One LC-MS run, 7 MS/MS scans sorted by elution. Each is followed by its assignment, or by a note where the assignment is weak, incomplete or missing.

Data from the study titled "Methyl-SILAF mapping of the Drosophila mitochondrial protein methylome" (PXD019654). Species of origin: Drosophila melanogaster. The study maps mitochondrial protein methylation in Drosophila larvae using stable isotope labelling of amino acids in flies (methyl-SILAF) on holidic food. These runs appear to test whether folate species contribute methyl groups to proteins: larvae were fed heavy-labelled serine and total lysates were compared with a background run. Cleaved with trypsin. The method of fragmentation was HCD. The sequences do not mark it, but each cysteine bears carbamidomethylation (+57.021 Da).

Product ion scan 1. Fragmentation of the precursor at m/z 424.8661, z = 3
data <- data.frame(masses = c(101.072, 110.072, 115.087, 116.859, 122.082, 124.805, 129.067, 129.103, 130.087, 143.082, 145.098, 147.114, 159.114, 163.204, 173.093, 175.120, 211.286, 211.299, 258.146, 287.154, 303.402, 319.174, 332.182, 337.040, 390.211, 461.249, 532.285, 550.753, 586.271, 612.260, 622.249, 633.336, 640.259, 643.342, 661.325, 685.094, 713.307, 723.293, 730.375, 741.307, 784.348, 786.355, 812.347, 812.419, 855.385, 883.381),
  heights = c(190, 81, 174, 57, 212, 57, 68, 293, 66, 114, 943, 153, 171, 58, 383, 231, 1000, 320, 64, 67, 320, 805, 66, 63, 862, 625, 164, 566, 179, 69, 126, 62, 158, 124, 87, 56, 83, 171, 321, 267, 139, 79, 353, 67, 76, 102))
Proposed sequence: TASQETTAAAGSR + a sodium ion in place of a proton (+21.982 Da) (site open) (highly likely)
Identified fragments: 175.120 -> y1, 319.174 -> y3, 390.211 -> y4, 461.249 -> y5, 532.285 -> y6, 633.336 -> y7, 550.753 -> y11++, 586.271 -> y12++, 173.093 -> b2, 640.259 -> b6, 741.307 -> b7, 812.347 -> b8, 883.381 -> b9, 622.249 -> b6-H2O, 723.293 -> b7-H2O, 145.098 -> a2, 612.260 -> a6, 713.307 -> a7, 784.348 -> a8, 855.385 -> a9, 115.087 -> internal AA-CO, 129.067 -> internal AG, 143.082 -> internal AA, 101.072 -> Q immonium

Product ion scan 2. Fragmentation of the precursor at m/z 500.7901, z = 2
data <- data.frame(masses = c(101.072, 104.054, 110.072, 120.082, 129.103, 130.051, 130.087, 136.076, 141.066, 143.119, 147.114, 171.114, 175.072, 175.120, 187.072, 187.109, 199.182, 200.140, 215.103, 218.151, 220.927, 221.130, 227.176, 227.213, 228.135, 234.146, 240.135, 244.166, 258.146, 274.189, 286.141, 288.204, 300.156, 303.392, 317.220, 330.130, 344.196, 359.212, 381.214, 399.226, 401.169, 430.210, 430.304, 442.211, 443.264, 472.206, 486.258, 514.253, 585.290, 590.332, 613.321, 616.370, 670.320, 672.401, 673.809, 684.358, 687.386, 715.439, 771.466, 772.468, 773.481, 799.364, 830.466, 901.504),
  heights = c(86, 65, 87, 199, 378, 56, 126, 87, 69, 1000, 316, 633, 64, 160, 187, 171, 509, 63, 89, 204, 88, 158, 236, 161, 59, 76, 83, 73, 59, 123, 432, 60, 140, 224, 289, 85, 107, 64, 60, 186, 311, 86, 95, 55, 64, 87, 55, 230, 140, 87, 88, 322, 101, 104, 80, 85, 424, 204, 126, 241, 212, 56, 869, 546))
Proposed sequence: VADVDALVAK (almost certain)
Identified fragments: 147.114 -> y1, 218.151 -> y2, 317.220 -> y3, 430.304 -> y4, 616.370 -> y6, 715.439 -> y7, 830.466 -> y8, 901.504 -> y9, 171.114 -> b2, 286.141 -> b3, 684.358 -> b7, 129.103 -> y1-H2O, 130.087 -> y1-NH3, 200.140 -> y2-H2O, 143.119 -> a2, 258.146 -> a3, 187.072 -> internal AD, 187.109 -> internal DV-CO, 215.103 -> internal DV, 300.156 -> internal DAL, 330.130 -> internal DVD, 399.226 -> internal VDAL, 401.169 -> internal ADVD

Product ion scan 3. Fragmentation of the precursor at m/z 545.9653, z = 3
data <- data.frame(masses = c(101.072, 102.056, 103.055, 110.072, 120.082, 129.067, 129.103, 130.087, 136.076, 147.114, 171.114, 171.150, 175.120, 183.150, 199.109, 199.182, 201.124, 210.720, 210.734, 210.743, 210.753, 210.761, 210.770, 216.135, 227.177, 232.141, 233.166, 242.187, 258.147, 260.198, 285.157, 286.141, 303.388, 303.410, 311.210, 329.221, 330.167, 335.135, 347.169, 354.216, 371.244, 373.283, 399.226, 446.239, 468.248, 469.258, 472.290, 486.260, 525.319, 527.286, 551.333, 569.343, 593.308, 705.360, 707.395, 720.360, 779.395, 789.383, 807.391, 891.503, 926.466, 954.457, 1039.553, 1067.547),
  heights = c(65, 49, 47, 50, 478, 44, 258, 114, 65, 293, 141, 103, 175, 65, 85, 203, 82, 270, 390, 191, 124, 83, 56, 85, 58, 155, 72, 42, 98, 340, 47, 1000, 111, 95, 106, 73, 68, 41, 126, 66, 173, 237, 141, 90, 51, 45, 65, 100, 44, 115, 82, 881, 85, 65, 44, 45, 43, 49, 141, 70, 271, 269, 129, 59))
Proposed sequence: LLQEVDSFIPTPVR plus a sodium ion in place of a proton (+21.982 Da), site not determined (highly likely)
Identified fragments: 175.120 -> y1, 371.244 -> y3, 472.290 -> y4, 569.343 -> y5, 705.360 -> y12++, 227.177 -> b2, 720.360 -> b6, 807.391 -> b7, 954.457 -> b8, 1067.547 -> b9, 354.216 -> y3-NH3, 551.333 -> y5-H2O, 789.383 -> b7-H2O, 199.182 -> a2, 779.395 -> a7, 926.466 -> a8, 1039.553 -> a9, 101.072 -> Q immonium, 120.082 -> F immonium

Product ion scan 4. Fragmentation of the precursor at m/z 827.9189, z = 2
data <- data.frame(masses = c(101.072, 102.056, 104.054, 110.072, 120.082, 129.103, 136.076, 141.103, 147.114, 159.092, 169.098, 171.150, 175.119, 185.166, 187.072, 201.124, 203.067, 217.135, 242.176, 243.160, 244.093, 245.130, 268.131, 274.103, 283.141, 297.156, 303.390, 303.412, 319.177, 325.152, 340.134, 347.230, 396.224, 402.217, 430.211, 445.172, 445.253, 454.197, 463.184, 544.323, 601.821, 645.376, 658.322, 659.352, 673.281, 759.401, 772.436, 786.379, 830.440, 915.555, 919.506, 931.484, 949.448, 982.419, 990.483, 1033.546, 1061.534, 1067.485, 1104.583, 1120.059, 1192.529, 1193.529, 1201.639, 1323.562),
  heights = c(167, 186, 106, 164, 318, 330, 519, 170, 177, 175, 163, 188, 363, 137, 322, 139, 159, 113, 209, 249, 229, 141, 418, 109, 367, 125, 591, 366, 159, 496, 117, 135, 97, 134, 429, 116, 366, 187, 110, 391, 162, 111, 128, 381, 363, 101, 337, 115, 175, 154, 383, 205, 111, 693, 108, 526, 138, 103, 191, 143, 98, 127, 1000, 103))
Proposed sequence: LN(-nh3)GGEPANFLDVGGGVR (more likely than not)
Identified fragments: 175.119 -> y1, 445.253 -> y5, 544.323 -> y6, 659.352 -> y7, 772.436 -> y8, 919.506 -> y9, 1033.546 -> y10, 1104.583 -> y11, 1201.639 -> y12, 268.131 -> b3, 325.152 -> b4, 454.197 -> b5, 297.156 -> a4, 244.093 -> internal GGE, 283.141 -> internal PAN, 430.211 -> internal PANF, 658.322 -> internal PANFLD, 102.056 -> E immonium, 120.082 -> F immonium

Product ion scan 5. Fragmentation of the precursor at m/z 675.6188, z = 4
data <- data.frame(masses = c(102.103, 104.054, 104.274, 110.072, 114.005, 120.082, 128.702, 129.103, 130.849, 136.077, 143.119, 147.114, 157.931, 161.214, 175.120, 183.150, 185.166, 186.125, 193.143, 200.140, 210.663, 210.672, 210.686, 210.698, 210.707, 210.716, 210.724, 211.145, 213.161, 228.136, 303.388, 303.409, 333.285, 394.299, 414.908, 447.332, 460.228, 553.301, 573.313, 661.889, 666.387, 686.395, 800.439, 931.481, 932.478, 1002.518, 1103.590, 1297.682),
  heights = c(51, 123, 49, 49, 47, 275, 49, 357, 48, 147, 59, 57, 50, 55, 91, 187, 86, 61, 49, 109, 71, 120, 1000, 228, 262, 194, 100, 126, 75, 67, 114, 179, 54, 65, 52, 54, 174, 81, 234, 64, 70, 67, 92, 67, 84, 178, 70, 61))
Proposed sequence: IPIENVLGKEGDGFKVAMNILNNGR picked at isotope +1 (highly likely)
Identified fragments: 175.120 -> y1, 460.228 -> y4, 573.313 -> y5, 686.395 -> y6, 800.439 -> y7, 931.481 -> y8, 1002.518 -> y9, 211.145 -> b2, 666.387 -> b6, 183.150 -> a2, 553.301 -> internal PIENV, 104.054 -> M immonium, 120.082 -> F immonium, 932.478 -> y8 M+1

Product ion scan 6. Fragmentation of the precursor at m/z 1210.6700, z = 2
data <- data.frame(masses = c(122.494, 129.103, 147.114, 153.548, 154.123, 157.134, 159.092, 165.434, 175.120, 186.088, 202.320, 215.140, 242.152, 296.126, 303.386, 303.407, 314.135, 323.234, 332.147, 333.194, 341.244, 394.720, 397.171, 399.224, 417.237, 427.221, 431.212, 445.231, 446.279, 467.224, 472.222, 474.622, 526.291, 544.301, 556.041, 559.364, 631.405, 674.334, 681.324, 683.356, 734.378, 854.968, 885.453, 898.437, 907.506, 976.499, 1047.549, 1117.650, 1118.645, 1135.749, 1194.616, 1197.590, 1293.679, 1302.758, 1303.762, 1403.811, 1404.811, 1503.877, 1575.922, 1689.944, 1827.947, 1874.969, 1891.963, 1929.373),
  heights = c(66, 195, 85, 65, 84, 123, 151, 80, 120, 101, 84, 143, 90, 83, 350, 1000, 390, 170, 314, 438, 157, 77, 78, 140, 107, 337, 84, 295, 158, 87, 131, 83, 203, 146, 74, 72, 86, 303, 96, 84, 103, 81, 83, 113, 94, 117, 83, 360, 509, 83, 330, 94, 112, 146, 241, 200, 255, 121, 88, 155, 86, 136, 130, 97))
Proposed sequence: ETTIVWDAVTGKPLYNALLWK picked at isotope +2 (almost certain)
Identified fragments: 147.114 -> y1, 333.194 -> y2, 446.279 -> y3, 559.364 -> y4, 907.506 -> y7, 1117.650 -> y9, 1302.758 -> y11, 1403.811 -> y12, 332.147 -> b3, 445.231 -> b4, 544.301 -> b5, 129.103 -> y1-H2O, 314.135 -> b3-H2O, 427.221 -> b4-H2O, 526.291 -> b5-H2O, 898.437 -> b8-H2O, 417.237 -> a4, 472.222 -> internal VWDA, 159.092 -> W immonium, 1118.645 -> y9 M+1, 1303.762 -> y11 M+1, 1404.811 -> y12 M+1

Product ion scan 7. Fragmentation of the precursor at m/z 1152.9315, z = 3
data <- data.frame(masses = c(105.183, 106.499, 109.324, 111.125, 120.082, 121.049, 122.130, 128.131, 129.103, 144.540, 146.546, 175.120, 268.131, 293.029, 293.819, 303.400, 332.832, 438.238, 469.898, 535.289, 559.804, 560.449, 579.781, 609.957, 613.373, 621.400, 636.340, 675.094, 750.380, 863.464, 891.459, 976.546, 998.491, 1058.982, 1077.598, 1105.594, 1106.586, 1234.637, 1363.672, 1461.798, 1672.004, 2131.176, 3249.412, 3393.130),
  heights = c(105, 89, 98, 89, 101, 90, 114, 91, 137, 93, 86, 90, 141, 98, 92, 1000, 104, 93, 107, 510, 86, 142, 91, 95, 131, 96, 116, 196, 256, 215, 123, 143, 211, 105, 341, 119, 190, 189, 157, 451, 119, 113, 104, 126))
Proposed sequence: REITIYDTIEEFEQNLPSTVTLLNTPFGSK picked at isotope +1 (more likely than not); alternatively REITIYDTIEEFEQN(deam)LPSTVTLLNTPFGSK (less likely)
Identified fragments for the first candidate: 438.238 -> y4, 535.289 -> y5, 636.340 -> y6, 750.380 -> y7, 863.464 -> y8, 976.546 -> y9, 1077.598 -> y10, 1461.798 -> y14, 613.373 -> b5, 891.459 -> b7, 1105.594 -> b9, 1234.637 -> b10, 1363.672 -> b11, 129.103 -> y1-H2O, 120.082 -> F immonium